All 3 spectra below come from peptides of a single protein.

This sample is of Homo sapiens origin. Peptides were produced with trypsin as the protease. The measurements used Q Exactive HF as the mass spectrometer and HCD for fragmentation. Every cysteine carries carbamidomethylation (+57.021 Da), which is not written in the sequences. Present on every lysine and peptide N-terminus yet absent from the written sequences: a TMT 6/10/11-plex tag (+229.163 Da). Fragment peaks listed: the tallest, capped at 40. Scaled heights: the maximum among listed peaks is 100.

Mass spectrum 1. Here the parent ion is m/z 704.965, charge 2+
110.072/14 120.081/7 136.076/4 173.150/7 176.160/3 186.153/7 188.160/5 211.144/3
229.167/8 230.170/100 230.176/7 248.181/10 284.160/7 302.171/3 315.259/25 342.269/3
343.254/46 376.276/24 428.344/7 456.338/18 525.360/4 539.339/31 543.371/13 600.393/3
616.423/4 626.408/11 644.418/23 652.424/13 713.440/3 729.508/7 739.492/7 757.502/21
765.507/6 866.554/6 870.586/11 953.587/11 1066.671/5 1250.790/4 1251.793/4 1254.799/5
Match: LISTLIYK
Probability: 0.99
Assignments:
y1 376.276
y2 539.339
y3 652.424
y4 765.507
y5 866.554
y6 953.587
y7 1066.671
b1 343.254
b2 456.338
b3 543.371
b4 644.418
b5 757.502
b6 870.586
b3-H2O 525.360
b4-H2O 626.408
b5-H2O 739.492
a1 315.259
a2 428.344
a4 616.423
a5 729.508
internal IST-H2O 284.160
internal IST 302.171
imm Y 136.076
intact tag 230.170

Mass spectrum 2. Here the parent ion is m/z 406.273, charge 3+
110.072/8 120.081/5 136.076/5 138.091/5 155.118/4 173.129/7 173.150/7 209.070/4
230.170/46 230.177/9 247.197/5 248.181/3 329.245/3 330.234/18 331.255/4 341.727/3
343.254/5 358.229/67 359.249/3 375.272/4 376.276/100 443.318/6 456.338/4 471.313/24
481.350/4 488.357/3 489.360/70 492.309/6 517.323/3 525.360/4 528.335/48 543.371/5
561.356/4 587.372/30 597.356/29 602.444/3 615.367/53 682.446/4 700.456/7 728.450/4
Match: QLGSILK
Probability: 0.99
Assignments:
y1 376.276
y2 489.360
y3 602.444
b1 358.229
b2 471.313
b3 528.335
b4 615.367
b5 728.450
y1-NH3 359.249
b4-H2O 597.356
a1 330.234
a2 443.318
a4 587.372
a5 700.456
intact tag 230.170

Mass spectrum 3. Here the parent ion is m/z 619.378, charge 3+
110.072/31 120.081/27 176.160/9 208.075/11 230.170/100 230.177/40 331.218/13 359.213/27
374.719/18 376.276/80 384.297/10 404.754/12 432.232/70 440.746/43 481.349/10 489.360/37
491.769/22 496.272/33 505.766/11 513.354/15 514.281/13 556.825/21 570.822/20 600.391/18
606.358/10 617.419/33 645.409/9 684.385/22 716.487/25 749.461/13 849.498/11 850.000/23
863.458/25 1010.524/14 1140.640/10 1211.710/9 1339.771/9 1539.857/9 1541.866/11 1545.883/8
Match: EHLRDFLVQIK
Probability: 0.99
Assignments:
y1 376.276
y2 489.360
y3 617.419
y4 716.487
y10^2 749.461
b1 359.213
b2 496.272
b5^2 440.746
b6^2 514.281
b7 1140.640
b7^2 570.822
b9^2 684.385
y3-NH3 600.391
b4-NH3^2 374.719
b5-NH3 863.458
b5-NH3^2 432.232
b6-NH3 1010.524
b6-NH3^2 505.766
a1 331.218
imm H 110.072
imm F 120.081
intact tag 230.170

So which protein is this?
Exportin-1 (XPO1, O14980).

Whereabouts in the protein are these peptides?
LISTLIYK (246-253), QLGSILK (687-693), EHLRDFLVQIK (1013-1023).

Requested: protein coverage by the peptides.
26 of 1071 residues (2%).